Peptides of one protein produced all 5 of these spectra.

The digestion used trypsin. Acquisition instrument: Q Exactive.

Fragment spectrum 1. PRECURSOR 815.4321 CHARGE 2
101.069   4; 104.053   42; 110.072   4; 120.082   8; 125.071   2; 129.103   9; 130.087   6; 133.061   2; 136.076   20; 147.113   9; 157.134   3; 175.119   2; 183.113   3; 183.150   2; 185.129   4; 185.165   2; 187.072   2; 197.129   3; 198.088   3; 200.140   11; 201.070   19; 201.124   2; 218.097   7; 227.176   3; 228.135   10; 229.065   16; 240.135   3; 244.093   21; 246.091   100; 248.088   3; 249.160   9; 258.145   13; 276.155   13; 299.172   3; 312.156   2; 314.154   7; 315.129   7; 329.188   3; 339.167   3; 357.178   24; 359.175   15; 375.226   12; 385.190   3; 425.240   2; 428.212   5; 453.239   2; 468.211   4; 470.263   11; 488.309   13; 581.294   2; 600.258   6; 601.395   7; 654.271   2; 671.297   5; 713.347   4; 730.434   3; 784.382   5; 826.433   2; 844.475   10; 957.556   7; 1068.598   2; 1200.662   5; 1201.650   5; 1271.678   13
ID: MNIADQINELLVEK, 0.99
Peak annotations: immonium M at 104.053, y1-H2O+ at 129.103, y1-NH3+ at 130.087, y1+ at 147.113, internal-IA-CO at 157.134, internal-IA at 185.129, internal-AD at 187.072, internal-NI-CO at 200.140, a2+ at 218.097, internal-LL at 227.176, internal-NI at 228.135, b2-NH3+ at 229.065, internal-DQ at 244.093, b2+ at 246.091, y2-H2O+ at 258.145, y2+ at 276.155, internal-NIA at 299.172, internal-ADQ at 315.129, internal-DQI at 357.178, b3+ at 359.175, y3+ at 375.226, internal-IADQ at 428.212, internal-INEL at 470.263, y4+ at 488.309, y5+ at 601.395, y6+ at 730.434, y7+ at 844.475, y8+ at 957.556, y9-NH3+ at 1068.598, y10+ at 1200.662, y11+ at 1271.678

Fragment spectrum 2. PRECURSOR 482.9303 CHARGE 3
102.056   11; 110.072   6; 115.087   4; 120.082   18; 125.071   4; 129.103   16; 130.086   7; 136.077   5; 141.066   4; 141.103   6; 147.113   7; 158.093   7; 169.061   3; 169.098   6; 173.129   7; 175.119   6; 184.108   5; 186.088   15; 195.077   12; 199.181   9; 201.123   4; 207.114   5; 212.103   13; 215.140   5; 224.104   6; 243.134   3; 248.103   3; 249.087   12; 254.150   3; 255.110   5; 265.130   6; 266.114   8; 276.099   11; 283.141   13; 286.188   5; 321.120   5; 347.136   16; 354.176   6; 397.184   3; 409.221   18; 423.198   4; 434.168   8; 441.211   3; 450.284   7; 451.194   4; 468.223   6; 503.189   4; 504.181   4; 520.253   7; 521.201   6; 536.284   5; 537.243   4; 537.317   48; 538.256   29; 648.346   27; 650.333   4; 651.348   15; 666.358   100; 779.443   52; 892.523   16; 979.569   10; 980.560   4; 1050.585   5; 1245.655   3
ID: NPANASLIESFRK, 0.99
Peak annotations: immonium E at 102.056, immonium F at 120.082, y1-H2O+ at 129.103, y1-NH3+ at 130.086, internal-PA-CO at 141.103, y1+ at 147.113, internal-AN-CO at 158.093, internal-PA at 169.098, internal-SL-CO at 173.129, a2+ at 184.108, internal-AN at 186.088, b2-NH3+ at 195.077, internal-SL at 201.123, b2+ at 212.103, internal-IE-CO at 215.140, internal-IE at 243.134, b3-H2O+ at 265.130, b3-NH3+ at 266.114, b3+ at 283.141, y2-NH3+ at 286.188, internal-PANA at 354.176, b4+ at 397.184, internal-PANAS at 441.211, y3+ at 450.284, b5-NH3+ at 451.194, b5+ at 468.223, internal-ESFR at 520.253, b6-H2O+ at 537.243, y4+ at 537.317, y5-H2O+ at 648.346, b7-H2O+ at 650.333, y5+ at 666.358, y6+ at 779.443, y7+ at 892.523

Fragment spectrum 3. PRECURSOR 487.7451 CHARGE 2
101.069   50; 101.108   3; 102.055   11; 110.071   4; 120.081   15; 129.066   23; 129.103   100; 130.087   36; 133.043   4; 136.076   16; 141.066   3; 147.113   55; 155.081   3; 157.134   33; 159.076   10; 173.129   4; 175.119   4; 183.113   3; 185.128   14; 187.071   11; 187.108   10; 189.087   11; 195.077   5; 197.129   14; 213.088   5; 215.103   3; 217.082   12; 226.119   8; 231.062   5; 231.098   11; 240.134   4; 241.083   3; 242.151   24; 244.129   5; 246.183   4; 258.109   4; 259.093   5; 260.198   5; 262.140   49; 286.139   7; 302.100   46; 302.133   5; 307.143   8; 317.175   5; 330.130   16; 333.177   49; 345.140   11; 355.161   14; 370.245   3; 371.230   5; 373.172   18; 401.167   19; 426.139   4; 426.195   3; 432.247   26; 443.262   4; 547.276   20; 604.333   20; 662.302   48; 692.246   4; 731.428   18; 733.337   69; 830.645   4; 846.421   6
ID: GALADDVADK, 0.99
Peak annotations: a2+ at 101.069, immonium K at 101.108, b2+ at 129.066, y1-H2O+ at 129.103, y1-NH3+ at 130.087, y1+ at 147.113, internal-AL-CO at 157.134, internal-AD-CO at 159.076, internal-AL at 185.128, internal-AD at 187.071, internal-DV-CO at 187.108, internal-DV at 215.103, internal-DD at 231.062, b3+ at 242.151, y2-H2O+ at 244.129, y2+ at 262.140, internal-DVA at 286.139, internal-ADD at 302.100, internal-DDV at 330.130, y3+ at 333.177, internal-ADDV at 401.167, y4+ at 432.247, y5+ at 547.276, y6+ at 662.302, y7+ at 733.337, y8+ at 846.421

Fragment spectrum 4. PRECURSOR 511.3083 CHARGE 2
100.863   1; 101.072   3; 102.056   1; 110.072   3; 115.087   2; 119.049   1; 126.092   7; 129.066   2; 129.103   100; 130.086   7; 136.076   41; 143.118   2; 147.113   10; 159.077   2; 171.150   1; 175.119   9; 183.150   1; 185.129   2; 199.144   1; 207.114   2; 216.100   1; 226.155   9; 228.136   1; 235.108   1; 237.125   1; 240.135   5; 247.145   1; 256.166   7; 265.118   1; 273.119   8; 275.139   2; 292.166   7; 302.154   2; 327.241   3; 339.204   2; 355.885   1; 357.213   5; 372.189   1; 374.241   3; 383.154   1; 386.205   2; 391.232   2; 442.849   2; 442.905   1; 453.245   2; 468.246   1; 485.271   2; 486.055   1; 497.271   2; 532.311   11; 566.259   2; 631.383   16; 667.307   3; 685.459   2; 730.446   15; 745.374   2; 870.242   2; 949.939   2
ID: YKVVSANLK, 0.99
Peak annotations: y1-H2O+ at 129.103, y1-NH3+ at 130.086, immonium Y at 136.076, y1+ at 147.113, internal-SAN at 273.119, b2-NH3+ at 275.139, b2+ at 292.166, internal-KVV at 327.241, y3-NH3+ at 357.213, internal-VSAN at 372.189, y3+ at 374.241, internal-SANL at 386.205, b3+ at 391.232, y5+ at 532.311, y6+ at 631.383, y7+ at 730.446

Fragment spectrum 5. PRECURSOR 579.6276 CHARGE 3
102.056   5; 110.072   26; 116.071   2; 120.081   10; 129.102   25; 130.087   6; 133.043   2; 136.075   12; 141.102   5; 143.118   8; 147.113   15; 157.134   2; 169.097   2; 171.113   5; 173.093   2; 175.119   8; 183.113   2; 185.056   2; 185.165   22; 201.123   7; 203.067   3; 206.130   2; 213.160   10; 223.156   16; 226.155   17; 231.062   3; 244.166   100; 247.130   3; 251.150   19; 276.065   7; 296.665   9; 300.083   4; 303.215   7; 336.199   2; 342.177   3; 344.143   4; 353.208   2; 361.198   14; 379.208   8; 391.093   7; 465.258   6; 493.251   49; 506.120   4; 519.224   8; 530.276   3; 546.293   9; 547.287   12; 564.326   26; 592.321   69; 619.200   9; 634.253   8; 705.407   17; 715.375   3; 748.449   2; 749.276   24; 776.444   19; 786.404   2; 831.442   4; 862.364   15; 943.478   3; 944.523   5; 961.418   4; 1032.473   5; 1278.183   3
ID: HIQNVLAVLDDC(cam)DPK, 0.99
Peak annotations: immonium H at 110.072, y1-H2O+ at 129.102, y1-NH3+ at 130.087, immonium C(cam) at 133.043, internal-AV-CO at 143.118, y1+ at 147.113, internal-AV at 171.113, internal-VL-CO at 185.165, internal-DD-CO at 203.067, internal-VL at 213.160, a2+ at 223.156, y2-H2O+ at 226.155, internal-DD at 231.062, y2+ at 244.166, b4++ at 247.130, b2+ at 251.150, internal-DC(cam) at 276.065, b5++ at 296.665, internal-QNV at 342.177, internal-LDD at 344.143, b6++ at 353.208, b3-H2O+ at 361.198, b3+ at 379.208, internal-DDC(cam) at 391.093, a4+ at 465.258, b4+ at 493.251, internal-DDC(cam)D at 506.120, y4+ at 519.224, a5+ at 564.326, b5+ at 592.321, y5+ at 634.253, b6+ at 705.407, a7+ at 748.449, y6+ at 749.276, b7+ at 776.444, y7+ at 862.364, y8+ at 961.418, y9+ at 1032.473

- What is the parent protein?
  Uncharacterized protein (FUT82_10540, A0A0B7GX27, Treponema phagedenis).

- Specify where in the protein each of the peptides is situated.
  HIQNVLAVLDDCDPK (23-37), MNIADQINELLVEK (38-51), YKVVSANLK (72-80), NPANASLIESFRK (119-131), GALADDVADK (145-154).

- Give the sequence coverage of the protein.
  The peptides include 61 of the 340 residues of the protein (18%).